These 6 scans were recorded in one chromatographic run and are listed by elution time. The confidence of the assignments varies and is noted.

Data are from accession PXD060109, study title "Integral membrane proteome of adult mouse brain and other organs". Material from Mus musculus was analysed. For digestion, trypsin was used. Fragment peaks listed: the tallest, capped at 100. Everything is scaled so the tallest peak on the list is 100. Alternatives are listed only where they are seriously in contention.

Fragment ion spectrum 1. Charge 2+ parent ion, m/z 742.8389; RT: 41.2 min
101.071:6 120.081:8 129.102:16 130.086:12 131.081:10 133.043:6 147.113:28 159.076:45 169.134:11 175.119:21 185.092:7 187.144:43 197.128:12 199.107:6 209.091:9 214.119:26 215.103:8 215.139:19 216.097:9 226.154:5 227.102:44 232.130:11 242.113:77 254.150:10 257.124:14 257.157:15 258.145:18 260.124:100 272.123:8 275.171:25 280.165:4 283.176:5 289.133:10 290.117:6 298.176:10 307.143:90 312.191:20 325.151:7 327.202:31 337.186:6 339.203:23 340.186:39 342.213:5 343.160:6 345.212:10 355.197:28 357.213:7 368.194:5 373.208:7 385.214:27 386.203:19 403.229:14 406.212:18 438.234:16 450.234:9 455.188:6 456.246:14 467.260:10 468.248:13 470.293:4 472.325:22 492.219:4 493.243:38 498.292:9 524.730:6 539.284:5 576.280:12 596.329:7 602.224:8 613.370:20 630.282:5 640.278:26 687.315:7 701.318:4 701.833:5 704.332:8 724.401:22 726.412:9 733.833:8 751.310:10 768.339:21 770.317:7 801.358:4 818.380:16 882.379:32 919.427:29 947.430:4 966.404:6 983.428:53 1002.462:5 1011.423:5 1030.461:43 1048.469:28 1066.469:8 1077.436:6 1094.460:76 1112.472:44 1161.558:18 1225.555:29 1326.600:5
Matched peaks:
* 101.071 = Imm-Q
* 129.102 = y1-H2O
* 130.086 = y1-NH3
* 131.081 = a2
* 133.043 = Imm-C(cam)
* 147.113 = y1
* 159.076 = b2
* 187.144 = TL-CO internal
* 197.128 = TL-H2O internal
* 215.139 = TL internal
* 216.097 = TN internal
* 232.130 = a3
* 242.113 = b3-H2O
* 260.124 = b3
* 289.133 = y2-H2O
* 290.117 = y2-NH3
* 307.143 = y2
* 345.212 = a4
* 355.197 = b4-H2O
* 373.208 = b4
* 406.212 = y3
* 492.219 = y8²⁺
* 493.243 = y4
* 576.280 = y5-CH4SO
* 640.278 = y5
* 733.833 = parent-H2O²⁺
* 751.310 = y6-NH3
* 768.339 = y6
* 818.380 = y7-CH4SO
* 882.379 = y7
* 919.427 = y8-CH4SO
* 966.404 = y8-NH3
* 983.428 = y8
* 1048.469 = y9-CH4SO
* 1094.460 = y9-H2O
* 1112.472 = y9
* 1161.558 = y10-CH4SO
* 1225.555 = y10
* 1326.600 = y11
Matches: {"TGTLT(+27.99)TNQM(+15.99)SVC(+57.02)K": "probable, 85%", "TGTLTT(+27.99)NQM(+15.99)SVC(+57.02)K": "outside chance, 5%"}
Theoretical neutral mass: 1483.6647 Da
Explained intensity: 58%
Bonds covered: 11 of 12
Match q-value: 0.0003
Residues the ladder does not order: T1-G2

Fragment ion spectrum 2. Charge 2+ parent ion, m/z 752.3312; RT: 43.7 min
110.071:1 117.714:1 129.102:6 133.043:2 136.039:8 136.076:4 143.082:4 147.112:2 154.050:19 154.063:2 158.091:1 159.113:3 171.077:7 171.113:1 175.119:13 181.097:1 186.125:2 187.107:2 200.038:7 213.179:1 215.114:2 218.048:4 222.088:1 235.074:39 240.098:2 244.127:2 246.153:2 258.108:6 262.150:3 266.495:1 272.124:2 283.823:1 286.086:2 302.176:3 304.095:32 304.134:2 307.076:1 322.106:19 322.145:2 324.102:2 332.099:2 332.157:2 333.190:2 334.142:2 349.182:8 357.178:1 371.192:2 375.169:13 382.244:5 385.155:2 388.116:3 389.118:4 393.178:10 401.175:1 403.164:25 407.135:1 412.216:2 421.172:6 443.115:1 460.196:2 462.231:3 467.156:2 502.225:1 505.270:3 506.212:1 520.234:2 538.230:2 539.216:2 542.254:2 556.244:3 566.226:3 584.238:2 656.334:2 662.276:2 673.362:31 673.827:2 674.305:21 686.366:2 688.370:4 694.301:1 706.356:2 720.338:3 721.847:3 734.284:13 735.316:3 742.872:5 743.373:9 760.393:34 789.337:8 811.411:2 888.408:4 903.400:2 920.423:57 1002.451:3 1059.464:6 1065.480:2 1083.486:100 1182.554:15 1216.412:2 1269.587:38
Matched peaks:
* 133.043 = Imm-C(cam)
* 136.076 = Imm-Y
* 158.091 = y1-NH3
* 159.113 = SV-CO internal
* 171.077 = b2-CH4SO
* 175.119 = y1
* 187.107 = SV internal
* 235.074 = b2
* 244.127 = K(+27.99)S internal
* 258.108 = b3-CH4SO
* 262.150 = y2
* 304.095 = b3-H2O
* 322.106 = b3
* 324.102 = YC(+57.02) internal
* 332.157 = y3-NH3
* 334.142 = M(+15.99)SV internal
* 349.182 = y3
* 357.178 = b4-CH4SO
* 393.178 = a4
* 403.164 = b4-H2O
* 412.216 = SPAK(+27.99) internal
* 421.172 = b4
* 505.270 = y4
* 556.244 = a5
* 566.226 = b5-H2O
* 584.238 = b5
* 656.334 = y6-NH3
* 673.362 = y6
* 743.373 = y7-NH3
* 760.393 = y7
* 903.400 = y8-NH3
* 920.423 = y8
* 1065.480 = y9-H2O
* 1083.486 = y9
* 1182.554 = y10
* 1269.587 = y11
Matches: {"SM(+15.99)SVYC(+57.02)SPAK(+27.99)SSR": "probable, 90%"}
Theoretical neutral mass: 1502.6494 Da
Explained intensity: 69%
Bonds covered: 10 of 12
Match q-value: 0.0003
Residues the ladder does not order: S1-M2, P8-A9

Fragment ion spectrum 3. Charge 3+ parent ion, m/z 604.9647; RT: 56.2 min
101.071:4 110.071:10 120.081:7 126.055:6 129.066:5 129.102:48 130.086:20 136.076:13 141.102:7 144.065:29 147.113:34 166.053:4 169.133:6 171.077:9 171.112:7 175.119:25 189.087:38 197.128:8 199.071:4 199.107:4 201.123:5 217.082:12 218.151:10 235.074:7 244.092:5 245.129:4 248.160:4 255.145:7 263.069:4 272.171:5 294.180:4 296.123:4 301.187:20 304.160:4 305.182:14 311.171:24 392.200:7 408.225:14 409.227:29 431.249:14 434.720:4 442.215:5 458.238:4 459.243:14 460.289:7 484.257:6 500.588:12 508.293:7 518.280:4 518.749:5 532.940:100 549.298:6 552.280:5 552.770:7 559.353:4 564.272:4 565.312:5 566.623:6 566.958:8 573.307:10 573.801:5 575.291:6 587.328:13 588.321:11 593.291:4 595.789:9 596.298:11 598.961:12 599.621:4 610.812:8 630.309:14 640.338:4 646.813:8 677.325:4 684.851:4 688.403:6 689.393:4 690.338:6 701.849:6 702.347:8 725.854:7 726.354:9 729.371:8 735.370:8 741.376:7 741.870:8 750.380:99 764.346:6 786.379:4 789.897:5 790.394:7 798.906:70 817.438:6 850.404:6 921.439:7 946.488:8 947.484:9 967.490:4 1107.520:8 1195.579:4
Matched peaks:
* 129.102 = y1-H2O
* 130.086 = y1-NH3
* 147.113 = y1
* 189.087 = a2
* 199.071 = b2-H2O
* 201.123 = y2-NH3
* 217.082 = b2
* 218.151 = y2
* 296.123 = b3-H2O
* 305.182 = y3
* 500.588 = y13³⁺
* 532.940 = y14³⁺
* 566.623 = y15³⁺
* 566.958 = y15³⁺ iso1
* 598.961 = parent-H2O³⁺
* 630.309 = y6
* 640.338 = PKREE internal
* 701.849 = y12²⁺
* 702.347 = y12²⁺ iso1
* 729.371 = y7
* 741.376 = y13-H2O²⁺
* 741.870 = y13-NH3²⁺
* 750.380 = y13²⁺
* 789.897 = y14-H2O²⁺
* 790.394 = y14-NH3²⁺
* 798.906 = y14²⁺
Matches: {"DTPPKREEMVLD(-18.01)DSAK": "uncertain, 45%", "DTPPKREEMVLDD(-18.01)SAK": "uncertain, 45%"}

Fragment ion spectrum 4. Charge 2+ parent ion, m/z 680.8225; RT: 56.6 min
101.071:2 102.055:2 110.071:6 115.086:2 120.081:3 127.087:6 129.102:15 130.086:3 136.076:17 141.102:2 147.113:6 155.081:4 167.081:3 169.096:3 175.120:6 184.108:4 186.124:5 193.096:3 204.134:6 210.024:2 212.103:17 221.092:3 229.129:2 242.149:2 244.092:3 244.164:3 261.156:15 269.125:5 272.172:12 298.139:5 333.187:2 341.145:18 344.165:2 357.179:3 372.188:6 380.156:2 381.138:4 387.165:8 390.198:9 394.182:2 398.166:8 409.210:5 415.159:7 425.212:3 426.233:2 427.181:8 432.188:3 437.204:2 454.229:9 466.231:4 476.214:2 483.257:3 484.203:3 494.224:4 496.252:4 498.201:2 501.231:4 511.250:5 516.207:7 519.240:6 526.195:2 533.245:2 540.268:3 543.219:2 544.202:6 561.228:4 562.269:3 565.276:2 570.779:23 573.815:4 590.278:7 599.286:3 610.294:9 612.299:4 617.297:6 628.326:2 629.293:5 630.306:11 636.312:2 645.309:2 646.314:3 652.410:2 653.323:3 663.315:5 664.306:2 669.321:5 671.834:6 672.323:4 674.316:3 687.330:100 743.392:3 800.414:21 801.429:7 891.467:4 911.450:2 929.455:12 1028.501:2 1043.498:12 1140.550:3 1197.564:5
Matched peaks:
* 102.055 = Imm-E
* 127.087 = GP-CO internal
* 129.102 = y1-H2O
* 130.086 = y1-NH3
* 136.076 = Imm-Y
* 141.102 = PA-CO internal
* 147.113 = y1
* 155.081 = GP internal
* 169.096 = PA internal
* 184.108 = PN-CO internal
* 186.124 = y2-H2O
* 193.096 = a2
* 204.134 = y2
* 212.103 = PN internal
* 221.092 = b2
* 244.092 = NE internal
* 269.125 = GPN internal
* 298.139 = PAE internal
* 341.145 = PNE internal
* 344.165 = y6²⁺
* 357.179 = NEL internal
* 372.188 = y3-H2O
* 390.198 = y3
* 398.166 = GPNE internal
* 415.159 = b4-NH3
* 432.188 = b4
* 454.229 = PNEL internal
* 484.203 = PAEE(+57.02) internal
* 501.231 = y4-H2O
* 519.240 = y4
* 543.219 = b5-H2O
* 544.202 = b5-NH3
* 561.228 = b5
* 562.269 = y10-NH3²⁺
* 570.779 = y10²⁺
* 590.278 = y5
* 599.286 = y11²⁺
* 646.314 = a6
* 669.321 = y6-H2O
* 674.316 = b6
* 687.330 = y6
* 800.414 = y7
* 911.450 = y8-H2O
* 929.455 = y8
* 1043.498 = y9
* 1140.550 = y10
* 1197.564 = y11
Matches: {"YGPNELPAEE(+57.02)GK": "favoured, 75%"}

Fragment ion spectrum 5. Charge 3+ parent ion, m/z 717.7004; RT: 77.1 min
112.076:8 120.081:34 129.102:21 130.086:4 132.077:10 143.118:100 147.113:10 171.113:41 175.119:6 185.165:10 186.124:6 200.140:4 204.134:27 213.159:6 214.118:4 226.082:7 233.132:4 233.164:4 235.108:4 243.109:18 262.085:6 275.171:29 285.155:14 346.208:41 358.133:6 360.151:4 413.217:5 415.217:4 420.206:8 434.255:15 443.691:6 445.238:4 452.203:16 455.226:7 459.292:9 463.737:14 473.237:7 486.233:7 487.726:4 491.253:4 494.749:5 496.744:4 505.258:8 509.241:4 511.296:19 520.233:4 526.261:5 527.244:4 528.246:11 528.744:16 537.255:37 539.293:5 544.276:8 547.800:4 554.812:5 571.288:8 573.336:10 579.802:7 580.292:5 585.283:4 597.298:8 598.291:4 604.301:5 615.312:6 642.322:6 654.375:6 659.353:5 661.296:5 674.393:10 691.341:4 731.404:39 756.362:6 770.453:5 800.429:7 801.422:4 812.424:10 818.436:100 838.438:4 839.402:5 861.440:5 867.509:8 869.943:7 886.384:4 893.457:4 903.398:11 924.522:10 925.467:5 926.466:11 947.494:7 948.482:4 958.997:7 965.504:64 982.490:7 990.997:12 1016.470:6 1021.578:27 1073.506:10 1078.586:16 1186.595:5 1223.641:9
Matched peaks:
* 120.081 = Imm-F
* 129.102 = y1-H2O
* 130.086 = y1-NH3
* 143.118 = a2
* 147.113 = y1
* 171.113 = b2
* 186.124 = y2-H2O
* 204.134 = y2
* 214.118 = VN internal
* 235.108 = FS internal
* 243.109 = NQ internal
* 262.085 = NM(+15.99) internal
* 275.171 = y3
* 285.155 = b3
* 346.208 = y4
* 358.133 = NQD internal
* 360.151 = SGTN internal
* 413.217 = b4
* 455.226 = b8-NH3²⁺
* 459.292 = y5
* 463.737 = b8²⁺
* 486.233 = NQDK internal
* 528.246 = b5
* 528.744 = b9-NH3²⁺
* 537.255 = b9²⁺
* 573.336 = y6
* 585.283 = b10-NH3²⁺
* 731.404 = y8
* 800.429 = y9-H2O
* 812.424 = b7
* 818.436 = y9
* 869.943 = y16²⁺
* 925.467 = y17-NH3²⁺
* 926.466 = b8
* 947.494 = y10-H2O
* 948.482 = y10-NH3
* 958.997 = y18-CH4SO²⁺
* 965.504 = y10
* 990.997 = y18²⁺
* 1073.506 = b9
* 1078.586 = y11
* 1186.595 = b10
Matches: {"AVNQDKK(+27.99)NM(+15.99)LFSGTNIAAGK": "favoured, 70%", "AVNQDK(+27.99)KNM(+15.99)LFSGTNIAAGK": "outside chance, 15%"}

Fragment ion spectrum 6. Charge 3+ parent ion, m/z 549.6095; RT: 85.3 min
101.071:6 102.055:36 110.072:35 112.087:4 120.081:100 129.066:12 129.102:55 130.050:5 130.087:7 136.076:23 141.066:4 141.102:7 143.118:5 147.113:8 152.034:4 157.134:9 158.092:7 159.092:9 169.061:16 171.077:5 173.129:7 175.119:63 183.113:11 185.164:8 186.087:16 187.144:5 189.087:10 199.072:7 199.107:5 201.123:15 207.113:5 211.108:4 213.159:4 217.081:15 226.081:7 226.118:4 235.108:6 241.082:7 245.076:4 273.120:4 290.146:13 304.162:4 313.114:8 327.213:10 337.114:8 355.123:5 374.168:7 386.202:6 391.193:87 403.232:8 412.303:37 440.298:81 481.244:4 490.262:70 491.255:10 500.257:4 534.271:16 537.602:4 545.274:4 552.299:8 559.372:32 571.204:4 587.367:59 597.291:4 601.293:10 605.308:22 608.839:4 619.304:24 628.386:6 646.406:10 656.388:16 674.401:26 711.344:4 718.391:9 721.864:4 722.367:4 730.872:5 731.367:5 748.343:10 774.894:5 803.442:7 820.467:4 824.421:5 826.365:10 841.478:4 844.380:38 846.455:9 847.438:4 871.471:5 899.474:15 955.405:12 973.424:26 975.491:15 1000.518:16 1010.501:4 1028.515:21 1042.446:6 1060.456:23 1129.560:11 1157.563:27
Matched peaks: nothing assigned
Matches: unidentified